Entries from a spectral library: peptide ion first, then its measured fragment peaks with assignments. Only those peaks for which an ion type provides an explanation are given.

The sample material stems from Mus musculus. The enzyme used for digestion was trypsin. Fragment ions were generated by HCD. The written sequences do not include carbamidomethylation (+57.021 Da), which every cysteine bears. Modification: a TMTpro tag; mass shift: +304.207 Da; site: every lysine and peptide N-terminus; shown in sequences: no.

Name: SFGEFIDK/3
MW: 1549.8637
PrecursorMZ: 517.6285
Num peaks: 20
120.081 93 F immonium
187.071 5 GE internal
201.123 2 ID-CO internal
229.118 3 ID internal
233.165 9 FI-CO internal
261.160 2 FI internal
305.215 5 cleaved tag
392.247 5 b1
451.320 38 y1
539.315 9 b2
548.337 2 y2-H2O
566.347 100 y2
596.337 13 b3
679.431 19 y3
697.385 10 a4
725.379 98 b4
826.499 2 y4
844.453 12 a5
854.437 2 b5-H2O
872.448 65 b5
Reliability: almost certain